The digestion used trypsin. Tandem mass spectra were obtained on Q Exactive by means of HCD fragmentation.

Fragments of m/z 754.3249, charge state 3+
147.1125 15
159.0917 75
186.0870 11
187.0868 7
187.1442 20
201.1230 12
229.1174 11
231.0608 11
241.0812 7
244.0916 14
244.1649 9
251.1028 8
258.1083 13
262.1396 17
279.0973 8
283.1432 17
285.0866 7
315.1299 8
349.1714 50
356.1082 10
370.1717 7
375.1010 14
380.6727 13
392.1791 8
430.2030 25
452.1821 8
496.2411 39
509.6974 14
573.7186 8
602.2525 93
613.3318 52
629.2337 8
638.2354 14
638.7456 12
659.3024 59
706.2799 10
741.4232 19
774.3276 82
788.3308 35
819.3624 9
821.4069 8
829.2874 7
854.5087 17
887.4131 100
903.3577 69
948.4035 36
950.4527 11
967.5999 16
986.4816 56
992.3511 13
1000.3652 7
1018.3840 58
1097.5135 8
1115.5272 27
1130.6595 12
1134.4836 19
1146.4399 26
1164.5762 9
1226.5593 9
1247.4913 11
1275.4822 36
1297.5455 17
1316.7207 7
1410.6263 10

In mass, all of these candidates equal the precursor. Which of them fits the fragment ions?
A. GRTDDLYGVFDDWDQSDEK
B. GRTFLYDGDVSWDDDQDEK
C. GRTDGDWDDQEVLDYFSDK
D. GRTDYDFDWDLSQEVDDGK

C; GRTDGDWDDQEVLDYFSDK. b and y ions matched in the spectrum: 2 for A, 1 for B, 18 for C and 2 for D.

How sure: very strong
Assigned peaks: y1 = 147.1125; Imm-W = 159.0917; int EV-CO = 201.1230; int EV = 229.1174; int DD = 231.0608; int DQ = 244.0916; int DY-CO = 251.1028; int QE = 258.1083; y2 = 262.1396; int DY = 279.0973; y3 = 349.1714; int LDY = 392.1791; b4 = 430.2030; b8²⁺ = 452.1821; y4 = 496.2411; b9²⁺ = 509.6974; b6 = 602.2525; y5 = 659.3024; y6 = 774.3276; b7 = 788.3308; y7 = 887.4131; b8 = 903.3577; y8 = 986.4816; b9-H2O = 1000.3652; b9 = 1018.3840; y9-H2O = 1097.5135; y9 = 1115.5272; b10 = 1146.4399; y10-NH3 = 1226.5593; a11 = 1247.4913; b11 = 1275.4822